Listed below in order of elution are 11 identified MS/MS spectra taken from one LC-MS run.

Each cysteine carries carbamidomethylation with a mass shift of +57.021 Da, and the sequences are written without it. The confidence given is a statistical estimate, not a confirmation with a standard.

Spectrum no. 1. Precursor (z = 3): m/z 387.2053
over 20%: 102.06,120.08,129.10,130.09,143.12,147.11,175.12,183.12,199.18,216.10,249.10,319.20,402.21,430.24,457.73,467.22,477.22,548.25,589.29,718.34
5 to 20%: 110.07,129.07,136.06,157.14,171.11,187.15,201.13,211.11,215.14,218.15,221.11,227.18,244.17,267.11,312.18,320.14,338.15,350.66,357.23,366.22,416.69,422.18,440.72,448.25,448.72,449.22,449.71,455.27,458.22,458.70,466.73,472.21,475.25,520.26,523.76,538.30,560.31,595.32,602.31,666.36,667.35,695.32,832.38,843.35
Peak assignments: E immonium (102.06), H immonium (110.07), y(1) (175.12), a(2) (199.18), b(2) (227.18), y(2) (312.18), y(5)-H2O²⁺ (350.66), y(6)²⁺ (416.69), y(3)-NH3 (458.22), y(7)-NH3²⁺ (458.70), y(7)²⁺ (467.22), y(3) (475.25), y(8)²⁺ (523.76), y(4) (589.29), b(6)-H2O (667.35), y(5) (718.34), y(6) (832.38)
Putative peptide: LLTNENYHR, secure, 99%
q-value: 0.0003
Neutral mass: 1158.594 Da

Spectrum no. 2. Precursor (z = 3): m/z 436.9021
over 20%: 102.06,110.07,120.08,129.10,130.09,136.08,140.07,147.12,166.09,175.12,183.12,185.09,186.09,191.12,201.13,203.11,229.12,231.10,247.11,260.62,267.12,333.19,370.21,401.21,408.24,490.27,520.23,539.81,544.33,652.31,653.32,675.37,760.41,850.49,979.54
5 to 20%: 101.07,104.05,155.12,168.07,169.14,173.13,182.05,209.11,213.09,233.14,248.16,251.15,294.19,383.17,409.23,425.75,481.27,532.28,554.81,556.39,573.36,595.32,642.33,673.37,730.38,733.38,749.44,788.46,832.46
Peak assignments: E immonium (102.06), F immonium (120.08), y(1)-H2O (129.10), y(1)-NH3 (130.09), y(1) (147.12), a(2) (203.11), b(2)-H2O (213.09), b(2) (231.10), y(2) (248.16), y(7)²⁺ (425.75), y(8)-H2O²⁺ (481.27), y(8)²⁺ (490.27), y(9)²⁺ (539.81), y(10)-H2O²⁺ (595.32), y(6) (749.44), y(7) (850.49), y(8) (979.54)
Putative peptide: TEVETTRPFTK, probable, 90%
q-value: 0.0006
Neutral mass: 1307.684 Da

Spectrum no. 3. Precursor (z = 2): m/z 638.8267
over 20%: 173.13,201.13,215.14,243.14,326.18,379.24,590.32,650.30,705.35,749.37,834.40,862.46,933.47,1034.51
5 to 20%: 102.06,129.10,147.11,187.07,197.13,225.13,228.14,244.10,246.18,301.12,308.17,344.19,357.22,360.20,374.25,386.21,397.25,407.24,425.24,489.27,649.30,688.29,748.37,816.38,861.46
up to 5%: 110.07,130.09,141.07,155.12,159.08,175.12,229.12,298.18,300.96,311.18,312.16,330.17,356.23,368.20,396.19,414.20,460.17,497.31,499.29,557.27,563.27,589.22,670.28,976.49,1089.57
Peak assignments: a(1) (102.06), y(1)-H2O (129.10), y(1)-NH3 (130.09), y(1) (147.11), int. TV-CO (173.13), int. TV (201.13), a(2) (215.14), b(2)-H2O (225.13), int. QV (228.14), int. VE (229.12), b(2) (243.14), y(2) (246.18), int. TVE-H2O (312.16), b(3)-H2O (326.18), int. TVE (330.17), b(3) (344.19), y(3)-H2O (356.23), y(3)-NH3 (357.22), y(3) (374.25), b(4)-H2O (425.24), int. DTDQ (460.17), y(4) (489.27), y(5) (590.32), y(6) (705.35), y(7)-H2O (816.38), y(7) (834.40), y(8) (933.47), y(9) (1034.51)
Putative peptide: ELTVEDTDQVK, secure, 99%
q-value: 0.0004
Protein: Septation ring formation regulator EzrA (ezrA, A0AAW8RAJ8)
Neutral mass: 1275.639 Da
Likely interfering peptide: GEGGILVSSDGQR (2+), giving y(1) (175.12), b(2) (187.07), b(3) (244.10), b(4) (301.12), y(3) (360.20), b(5) (414.20), y(6) (649.30), y(7) (748.37), y(8) (861.46)

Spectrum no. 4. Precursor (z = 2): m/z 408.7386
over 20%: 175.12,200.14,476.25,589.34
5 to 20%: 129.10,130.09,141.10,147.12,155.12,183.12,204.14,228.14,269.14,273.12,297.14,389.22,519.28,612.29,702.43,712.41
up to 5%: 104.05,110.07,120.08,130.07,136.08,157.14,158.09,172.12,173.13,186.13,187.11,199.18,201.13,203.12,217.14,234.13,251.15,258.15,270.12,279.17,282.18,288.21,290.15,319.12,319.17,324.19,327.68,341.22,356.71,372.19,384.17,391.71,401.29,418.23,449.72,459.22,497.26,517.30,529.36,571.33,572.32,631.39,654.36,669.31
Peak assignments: y(1)-NH3 (158.09), int. LS-CO (173.13), y(1) (175.12), int. LS-H2O (183.12), int. SV (187.11), a(2) (200.14), int. LS (201.13), b(2) (228.14), y(2)-NH3 (273.12), y(2) (290.15), b(3)-NH3 (324.19), b(3) (341.22), y(3)-NH3 (372.19), y(3) (389.22), y(4)-NH3 (459.22), y(4) (476.25), y(5)-H2O (571.33), y(5)-NH3 (572.32), y(5) (589.34), y(6) (702.43)
Putative peptide: NILSVDR, secure, 99%
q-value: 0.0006
Protein: Arginine--tRNA ligase (argS, A0AAW8RDA5)
Neutral mass: 815.463 Da

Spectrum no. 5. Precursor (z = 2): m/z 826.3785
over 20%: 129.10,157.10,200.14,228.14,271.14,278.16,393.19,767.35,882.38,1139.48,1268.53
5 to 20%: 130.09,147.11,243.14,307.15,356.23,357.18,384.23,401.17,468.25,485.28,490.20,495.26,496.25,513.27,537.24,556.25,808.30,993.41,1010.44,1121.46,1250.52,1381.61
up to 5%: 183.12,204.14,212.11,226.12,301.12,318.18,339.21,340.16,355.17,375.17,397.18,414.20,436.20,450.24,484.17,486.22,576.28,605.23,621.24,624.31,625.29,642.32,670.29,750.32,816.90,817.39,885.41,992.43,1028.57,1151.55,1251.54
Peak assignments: a(2) (129.10), y(1)-NH3 (130.09), y(1) (147.11), b(2) (157.10), int. NL-CO (200.14), int. PN (212.11), int. NL (228.14), int. LE (243.14), b(3) (271.14), y(2) (278.16), a(4) (356.23), int. NLE (357.18), y(3)-H2O (375.17), b(4) (384.23), y(3) (393.19), a(5) (485.28), int. DPNY (490.20), b(5)-H2O (495.26), b(5)-NH3 (496.25), b(5) (513.27), y(4) (556.25), int. PNYDM (621.24), b(6)-H2O (624.31), b(6)-NH3 (625.29), b(6) (642.32), y(5) (670.29), y(6)-NH3 (750.32), y(6) (767.35), y(7) (882.38), b(8) (885.41), y(8)-H2O (992.43), y(8)-NH3 (993.41), y(8) (1010.44), y(9) (1139.48), y(10)-H2O (1250.52), y(10) (1268.53), y(11) (1381.61)
Putative peptide: GVNLEEQDPNYDMK, secure, 99%
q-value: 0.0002
Neutral mass: 1650.742 Da

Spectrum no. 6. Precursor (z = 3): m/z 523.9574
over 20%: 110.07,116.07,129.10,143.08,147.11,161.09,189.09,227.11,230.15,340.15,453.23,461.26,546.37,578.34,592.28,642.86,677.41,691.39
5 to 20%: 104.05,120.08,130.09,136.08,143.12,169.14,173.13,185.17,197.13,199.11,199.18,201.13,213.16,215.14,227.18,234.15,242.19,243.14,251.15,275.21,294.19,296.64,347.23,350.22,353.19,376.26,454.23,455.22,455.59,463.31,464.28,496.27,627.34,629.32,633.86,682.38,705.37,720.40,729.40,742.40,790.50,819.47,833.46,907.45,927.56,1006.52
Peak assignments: M immonium (104.05), H immonium (110.07), y(1)-H2O (129.10), y(1)-NH3 (130.09), y(1) (147.11), a(2) (161.09), b(2) (189.09), y(2) (275.21), y(3) (376.26), int. HLMA (453.23), int. PELD (455.22), y(12)³⁺ (461.26), y(8)²⁺ (464.28), y(5) (546.37), y(10)²⁺ (578.34), int. PELDH (592.28), y(11)-H2O²⁺ (633.86), y(11)²⁺ (642.86), y(6) (677.41), y(12)-H2O²⁺ (682.38), y(12)²⁺ (691.39), int. PELDHL (705.37), y(7) (790.50), y(8) (927.56)
Putative peptide: STPELDHLMAVTKK, secure, 99%
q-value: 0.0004
Protein: Methionine aminopeptidase (map, A0A7Z8D0P1)
Neutral mass: 1568.850 Da

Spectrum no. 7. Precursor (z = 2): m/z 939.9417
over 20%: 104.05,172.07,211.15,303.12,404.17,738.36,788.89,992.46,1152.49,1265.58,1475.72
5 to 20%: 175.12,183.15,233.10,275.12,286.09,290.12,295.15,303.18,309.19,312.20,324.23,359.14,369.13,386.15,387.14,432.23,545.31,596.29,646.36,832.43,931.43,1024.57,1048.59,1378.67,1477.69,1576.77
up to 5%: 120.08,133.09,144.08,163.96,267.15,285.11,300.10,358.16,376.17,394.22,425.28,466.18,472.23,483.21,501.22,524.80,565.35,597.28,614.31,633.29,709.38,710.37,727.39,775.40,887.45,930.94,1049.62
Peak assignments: M immonium (104.05), a(2) (144.08), b(2) (172.07), y(1) (175.12), int. PI-CO (183.15), int. PI (211.15), int. MT (233.10), a(3) (275.12), b(3)-H2O (285.11), b(3)-NH3 (286.09), int. GMT (290.12), b(3) (303.12), y(2) (303.18), int. TPI (312.20), int. PII (324.23), a(4) (376.17), b(4)-H2O (386.15), b(4)-NH3 (387.14), b(4) (404.17), int. TPII (425.28), y(3) (432.23), b(5)-H2O (483.21), b(5) (501.22), y(4) (545.31), b(6)-H2O (596.29), b(6)-NH3 (597.28), b(6) (614.31), y(10)²⁺ (633.29), y(5) (646.36), b(7)-H2O (709.38), b(7)-NH3 (710.37), b(7) (727.39), y(12)²⁺ (738.36), y(6) (775.40), y(13)²⁺ (788.89), y(7) (832.43), p-H2O²⁺ (930.94), p-NH3²⁺ (931.43), y(8) (992.46), y(9) (1152.49), y(10) (1265.58), y(11) (1378.67), y(12) (1475.72), y(13) (1576.77)
Putative peptide: NGMTPIICCGETLEQR, secure, 99%
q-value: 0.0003
Neutral mass: 1877.869 Da

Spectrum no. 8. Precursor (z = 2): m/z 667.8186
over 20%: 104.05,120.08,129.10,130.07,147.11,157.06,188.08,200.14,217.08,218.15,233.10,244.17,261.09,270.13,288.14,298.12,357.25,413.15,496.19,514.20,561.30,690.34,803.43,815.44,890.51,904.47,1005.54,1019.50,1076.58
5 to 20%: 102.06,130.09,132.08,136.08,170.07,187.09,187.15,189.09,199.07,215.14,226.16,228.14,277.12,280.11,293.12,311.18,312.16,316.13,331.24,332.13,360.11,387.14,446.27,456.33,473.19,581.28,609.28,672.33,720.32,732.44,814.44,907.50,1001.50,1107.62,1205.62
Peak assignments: a(1) (102.06), y(1)-H2O (129.10), y(1)-NH3 (130.09), y(1) (147.11), y(2)-H2O (200.14), y(2) (218.15), a(2) (288.14), b(2)-H2O (298.12), b(2) (316.13), y(3) (331.24), int. EDD (360.11), b(3)-H2O (413.15), y(4) (446.27), int. IEDD (473.19), b(4)-H2O (514.20), y(5) (561.30), y(6)-H2O (672.33), y(6) (690.34), y(7) (803.43), y(8) (904.47), y(9)-H2O (1001.50), y(9) (1019.50)
Putative peptide: EWDTIEDDIAK, secure, 99%
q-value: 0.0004
Neutral mass: 1333.623 Da

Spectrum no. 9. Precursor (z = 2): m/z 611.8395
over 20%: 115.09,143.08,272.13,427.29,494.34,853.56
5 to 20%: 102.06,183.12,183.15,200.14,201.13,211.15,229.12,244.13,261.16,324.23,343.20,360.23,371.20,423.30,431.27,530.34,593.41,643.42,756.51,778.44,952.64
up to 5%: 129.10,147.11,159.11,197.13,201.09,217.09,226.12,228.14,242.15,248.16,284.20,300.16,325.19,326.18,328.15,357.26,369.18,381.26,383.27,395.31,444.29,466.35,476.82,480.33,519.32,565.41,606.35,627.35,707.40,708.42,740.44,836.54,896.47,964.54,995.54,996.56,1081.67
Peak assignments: y(1)-H2O (129.10), y(1) (147.11), a(2) (200.14), b(2) (228.14), y(3) (357.26), y(4) (444.29), y(8) (896.47), y(9) (995.54)
Putative peptide: NIVSMAYSPLK, probable, 90%
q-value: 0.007
Neutral mass: 1221.664 Da
Likely interfering peptide: ANKAELIESVATSTGLTK (3+), giving y(2) (248.16), y(5) (519.32), y(6) (606.35), b(6) (627.35), y(7) (707.40), b(7) (740.44), y(8) (778.44), y(10) (964.54)

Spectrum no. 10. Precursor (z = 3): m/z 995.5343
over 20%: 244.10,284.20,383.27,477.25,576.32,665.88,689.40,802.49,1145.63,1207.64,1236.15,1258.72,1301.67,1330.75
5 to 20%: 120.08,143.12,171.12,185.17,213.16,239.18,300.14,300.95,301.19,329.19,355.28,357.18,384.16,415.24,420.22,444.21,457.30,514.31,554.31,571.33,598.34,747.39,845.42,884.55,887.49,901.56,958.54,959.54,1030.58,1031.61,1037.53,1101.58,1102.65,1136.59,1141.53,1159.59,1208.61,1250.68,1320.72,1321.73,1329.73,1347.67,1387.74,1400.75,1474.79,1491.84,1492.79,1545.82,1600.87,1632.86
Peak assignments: F immonium (120.08), a(2) (143.12), b(2) (171.12), int. LV-CO (185.17), int. LV (213.16), b(3) (284.20), int. PMA (300.14), y(3) (301.19), int. TNI (329.19), a(4) (355.28), b(4) (383.27), b(5) (514.31), b(6) (571.33), y(12)²⁺ (665.88), y(8) (884.55), y(9) (1031.61), y(21)²⁺ (1101.58), y(10) (1102.65), y(23)²⁺ (1207.64), y(24)²⁺ (1236.15), y(25)²⁺ (1301.67), y(12) (1330.75), p²⁺ (1492.79), y(15) (1600.87)
Putative peptide: GLLVMGPDCGTGIINGVPMAFTNIVRPGK, probable, 90%
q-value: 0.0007
Neutral mass: 2983.581 Da

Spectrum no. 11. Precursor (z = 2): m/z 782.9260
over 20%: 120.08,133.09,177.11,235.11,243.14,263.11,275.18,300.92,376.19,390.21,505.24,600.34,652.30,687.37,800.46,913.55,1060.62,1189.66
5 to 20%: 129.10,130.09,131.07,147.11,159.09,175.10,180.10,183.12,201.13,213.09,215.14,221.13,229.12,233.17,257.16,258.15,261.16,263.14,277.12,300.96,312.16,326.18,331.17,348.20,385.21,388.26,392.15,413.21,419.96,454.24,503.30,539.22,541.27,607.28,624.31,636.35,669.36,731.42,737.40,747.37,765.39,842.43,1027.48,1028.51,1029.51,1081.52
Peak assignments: F immonium (120.08), y(1)-H2O (129.10), y(1)-NH3 (130.09), y(1) (147.11), int. LS-H2O (183.12), int. LS (201.13), int. PD (213.09), int. IE-CO (215.14), int. DI (229.12), int. FI-CO (233.17), a(2) (235.11), int. IE (243.14), y(2)-H2O (257.16), y(2)-NH3 (258.15), int. FI (261.16), b(2) (263.11), y(2) (275.18), int. EF (277.12), int. PDI (326.18), a(3) (348.20), b(3) (376.19), y(3) (388.26), int. FIE (390.21), int. PDIQ (454.24), b(4) (505.24), y(5) (600.34), a(5) (624.31), b(5) (652.30), y(6)-H2O (669.36), y(6) (687.37), a(6) (737.40), b(6) (765.39), y(7) (800.46), y(8) (913.55), y(9) (1060.62), y(10) (1189.66)
Putative peptide: DFIEFILSPDIQK, secure, 99%
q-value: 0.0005
Neutral mass: 1563.837 Da

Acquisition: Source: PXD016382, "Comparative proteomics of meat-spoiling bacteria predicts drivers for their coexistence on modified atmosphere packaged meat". The sample: material: bacterial cells; medium: meat simulation medium; time: exponential growth phase. Digestion: trypsin. The measurements used Q Exactive HF-X as the mass spectrometer and HCD for fragmentation.